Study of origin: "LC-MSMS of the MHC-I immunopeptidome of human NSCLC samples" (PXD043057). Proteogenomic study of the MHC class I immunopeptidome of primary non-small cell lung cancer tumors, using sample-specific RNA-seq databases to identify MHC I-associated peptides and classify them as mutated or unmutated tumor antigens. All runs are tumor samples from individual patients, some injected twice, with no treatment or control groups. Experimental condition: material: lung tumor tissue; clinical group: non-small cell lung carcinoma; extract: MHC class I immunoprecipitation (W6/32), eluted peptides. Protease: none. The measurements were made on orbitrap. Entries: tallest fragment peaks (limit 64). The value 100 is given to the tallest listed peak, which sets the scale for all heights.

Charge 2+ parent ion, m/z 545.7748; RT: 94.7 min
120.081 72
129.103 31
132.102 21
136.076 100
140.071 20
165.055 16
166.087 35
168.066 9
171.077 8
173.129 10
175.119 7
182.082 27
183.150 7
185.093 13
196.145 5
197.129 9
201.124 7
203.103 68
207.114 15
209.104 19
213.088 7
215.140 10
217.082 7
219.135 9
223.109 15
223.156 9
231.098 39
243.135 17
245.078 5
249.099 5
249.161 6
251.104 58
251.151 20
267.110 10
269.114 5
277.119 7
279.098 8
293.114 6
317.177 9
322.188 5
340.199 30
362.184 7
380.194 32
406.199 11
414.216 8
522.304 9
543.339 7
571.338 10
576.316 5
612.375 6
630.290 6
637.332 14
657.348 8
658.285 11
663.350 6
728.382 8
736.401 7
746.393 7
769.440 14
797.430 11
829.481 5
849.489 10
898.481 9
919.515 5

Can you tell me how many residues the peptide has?
Peptide length = 9 residues.

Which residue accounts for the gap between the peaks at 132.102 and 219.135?
The gap comes to 87.033. The residue that fits is serine (S), residue mass 87.032.

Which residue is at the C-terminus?
L/I (leucine or isoleucine).

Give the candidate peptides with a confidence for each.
{"DYLEHITSI": "90%"}

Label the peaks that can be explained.
132.102 y1 | 136.076 Y immonium | 201.124 y2-H2O | 219.135 y2 | 251.104 a2 | 279.098 b2 | 362.184 internal LEH-H2O | 380.194 internal LEH | 406.199 internal YLE | 630.290 a5 | 658.285 b5

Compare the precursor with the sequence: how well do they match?
The calculated m/z equals 545.7744; accordingly, the error equals +0.7 ppm.